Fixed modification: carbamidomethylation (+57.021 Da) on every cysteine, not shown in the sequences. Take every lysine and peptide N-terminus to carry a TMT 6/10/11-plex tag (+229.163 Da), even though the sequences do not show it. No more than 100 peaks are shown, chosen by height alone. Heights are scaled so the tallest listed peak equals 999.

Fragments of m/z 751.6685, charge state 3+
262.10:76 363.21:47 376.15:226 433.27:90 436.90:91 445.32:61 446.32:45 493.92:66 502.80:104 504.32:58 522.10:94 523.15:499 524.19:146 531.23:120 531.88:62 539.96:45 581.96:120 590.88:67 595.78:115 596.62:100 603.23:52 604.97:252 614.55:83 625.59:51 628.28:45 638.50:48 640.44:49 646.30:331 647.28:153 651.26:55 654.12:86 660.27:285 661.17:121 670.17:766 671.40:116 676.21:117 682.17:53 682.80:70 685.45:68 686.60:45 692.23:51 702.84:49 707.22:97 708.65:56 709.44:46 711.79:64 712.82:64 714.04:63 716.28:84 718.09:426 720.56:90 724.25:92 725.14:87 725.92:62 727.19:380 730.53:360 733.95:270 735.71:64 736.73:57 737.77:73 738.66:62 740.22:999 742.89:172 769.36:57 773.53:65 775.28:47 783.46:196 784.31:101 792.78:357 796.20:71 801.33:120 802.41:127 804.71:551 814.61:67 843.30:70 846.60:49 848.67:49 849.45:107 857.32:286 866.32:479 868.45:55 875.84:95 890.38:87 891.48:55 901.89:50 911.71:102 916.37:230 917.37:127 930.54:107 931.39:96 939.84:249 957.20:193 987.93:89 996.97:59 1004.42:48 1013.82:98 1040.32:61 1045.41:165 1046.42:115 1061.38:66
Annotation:
y2 +SR 262.10
y3 +N 376.15
y4 +F 523.15
y5 +F 670.17
y6 +M 801.33
y7 +D 916.37
y8 +E 1045.41
y14^2 804.71
b3 +GSA 445.32
b6 +GGS 646.30
b8 +PM(+15.99) 890.38
b10 +GG 1004.42
b10^2 502.80
b11 +G 1061.38
b12^2 +F 604.97
b14^2 +ED 727.19
b15^2 +M 792.78
b16^2 +F 866.32
b6-H2O 628.28
b12-H2O^2 595.78
b13-H2O^2 660.27
b14-H2O^2 718.09
b17-H2O^2 930.54
b11^2 or a5 531.23
y4+i 524.19
b6+i 647.28
b8+i 891.48
y7+i 917.37
y8+i 1046.42
Candidate peptides:
1. GSAGGSPM(+15.99)GGGFEDMFFNSR | 0.99
Mods: oxidation on M8 | Formula: C93[13C]4H142N25[15N]O32S2 | Calculated monoisotopic mass: 2251.9829 Da | Bond coverage: 12 of 19 | Protein: Protein HLJ1 (HLJ1, P48353) | Protein positions: 104-123 | Measured neutral mass: 2251.984 Da

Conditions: Sample origin: Saccharomyces cerevisiae. Sample conditions: run type: fraction series; method: TMT 2-plex, multinotch SPS-MS3, Orbitrap Fusion; fraction: super-fraction 4. Fragments were measured at unit resolution, so match them within 0.5 m/z.